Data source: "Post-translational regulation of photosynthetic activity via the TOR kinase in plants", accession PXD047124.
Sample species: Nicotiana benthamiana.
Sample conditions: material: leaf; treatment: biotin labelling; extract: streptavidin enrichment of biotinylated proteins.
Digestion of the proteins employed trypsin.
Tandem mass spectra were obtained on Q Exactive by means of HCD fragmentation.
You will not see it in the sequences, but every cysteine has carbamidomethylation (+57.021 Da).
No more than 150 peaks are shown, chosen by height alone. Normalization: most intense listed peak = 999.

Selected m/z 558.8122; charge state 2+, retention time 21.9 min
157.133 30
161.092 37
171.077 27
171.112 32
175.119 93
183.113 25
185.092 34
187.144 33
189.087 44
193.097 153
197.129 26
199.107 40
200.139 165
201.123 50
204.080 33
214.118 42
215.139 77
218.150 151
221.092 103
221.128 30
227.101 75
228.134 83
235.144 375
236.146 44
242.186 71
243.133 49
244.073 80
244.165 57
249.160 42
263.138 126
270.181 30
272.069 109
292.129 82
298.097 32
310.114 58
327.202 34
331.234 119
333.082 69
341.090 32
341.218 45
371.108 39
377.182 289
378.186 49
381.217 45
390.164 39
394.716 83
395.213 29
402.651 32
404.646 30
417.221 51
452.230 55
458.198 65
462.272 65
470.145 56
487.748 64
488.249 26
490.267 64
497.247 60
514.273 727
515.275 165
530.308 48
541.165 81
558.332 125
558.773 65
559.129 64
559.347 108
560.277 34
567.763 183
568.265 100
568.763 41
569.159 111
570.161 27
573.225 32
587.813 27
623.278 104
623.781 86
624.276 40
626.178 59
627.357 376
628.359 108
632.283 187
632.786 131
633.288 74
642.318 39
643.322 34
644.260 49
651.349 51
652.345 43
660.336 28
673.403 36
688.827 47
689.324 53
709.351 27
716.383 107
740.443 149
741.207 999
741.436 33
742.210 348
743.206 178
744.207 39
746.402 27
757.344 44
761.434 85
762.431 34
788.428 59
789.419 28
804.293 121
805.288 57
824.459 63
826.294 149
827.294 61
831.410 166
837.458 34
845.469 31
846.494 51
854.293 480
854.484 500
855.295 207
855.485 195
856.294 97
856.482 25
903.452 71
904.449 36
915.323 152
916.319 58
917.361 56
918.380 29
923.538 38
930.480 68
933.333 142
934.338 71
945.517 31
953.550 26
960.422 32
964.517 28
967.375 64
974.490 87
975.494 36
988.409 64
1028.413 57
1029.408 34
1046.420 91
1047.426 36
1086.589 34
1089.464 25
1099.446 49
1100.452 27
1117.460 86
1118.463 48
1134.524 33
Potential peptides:
- YVNILPANGR (confidence 99%)
Formula: C50H81N15O14
Calculated monoisotopic mass: 1115.6087 Da
Precursor mass error: +1.0 ppm
Explained intensity: 27%
Backbone bonds with an ion: 7 of 9
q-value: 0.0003
Neutral mass: 1115.610 Da
Ions assigned:
ion	m/z
y1 +R	175.119
y4 +ANG	417.221
y5 +P	514.273
y6 +L	627.357
y7 +I	740.443
y8 +N	854.484
y9 +V	953.550
b2 +YV	263.138
b3 +N	377.182
b4 +I	490.267
y5-NH3	497.247
y8-NH3	837.458
a2	235.144
a4	462.272
internal VNI	327.202
internal NIL	341.218
a2 M+1	236.146
b3 M+1	378.186
y5 M+1	515.275
y6 M+1	628.359
y8 M+1	855.485
y8 M+2	856.482